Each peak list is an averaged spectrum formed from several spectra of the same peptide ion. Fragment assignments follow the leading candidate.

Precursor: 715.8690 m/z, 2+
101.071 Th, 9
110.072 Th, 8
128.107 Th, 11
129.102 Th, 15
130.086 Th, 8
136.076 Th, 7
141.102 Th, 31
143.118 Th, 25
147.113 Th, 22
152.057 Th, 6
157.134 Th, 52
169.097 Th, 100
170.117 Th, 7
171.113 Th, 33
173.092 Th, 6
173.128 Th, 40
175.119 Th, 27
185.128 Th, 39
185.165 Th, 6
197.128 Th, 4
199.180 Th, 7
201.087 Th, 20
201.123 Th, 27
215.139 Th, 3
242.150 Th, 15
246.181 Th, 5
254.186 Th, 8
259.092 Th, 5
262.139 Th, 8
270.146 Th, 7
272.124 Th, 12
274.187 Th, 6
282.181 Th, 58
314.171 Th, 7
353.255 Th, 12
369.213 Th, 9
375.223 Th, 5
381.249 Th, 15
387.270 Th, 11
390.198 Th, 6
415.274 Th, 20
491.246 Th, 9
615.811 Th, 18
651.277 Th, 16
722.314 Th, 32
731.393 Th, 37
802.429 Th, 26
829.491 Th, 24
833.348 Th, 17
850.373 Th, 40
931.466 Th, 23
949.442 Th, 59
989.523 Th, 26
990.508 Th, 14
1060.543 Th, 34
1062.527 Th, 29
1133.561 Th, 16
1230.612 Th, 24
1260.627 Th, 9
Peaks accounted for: 147.113 y1, 262.139 y2, 390.198 y3, 491.246 y4, 651.277 y5, 722.314 y6, 850.373 y7, 949.442 y8, 1062.527 y9, 1133.561 y10, 1230.612 y11, 615.811 y11²⁺, 201.123 b2, 369.213 b4, 129.102 y1-H2O, 130.086 y1-NH3, 833.348 y7-NH3, 173.128 a2, 270.146 int TPA, 282.181 int PAI, 381.249 int PAIV, 101.071 Q immonium
Putative peptide: VTPAIVQAC[+57.0215]TQDK
ID confidence: very strong
Chemical formula: C60H103N17O21S | Calculated monoisotopic mass: 1429.7235 Da | From protein: Acid stress chaperone HdeA (hdeA, P0AES9) | Position in protein: 79-91 | Protein's organism: Escherichia coli | Order not fixed by the main ion series: V1-T2

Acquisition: The sample originates from Escherichia coli. For these spectra the fragmentation method was HCD.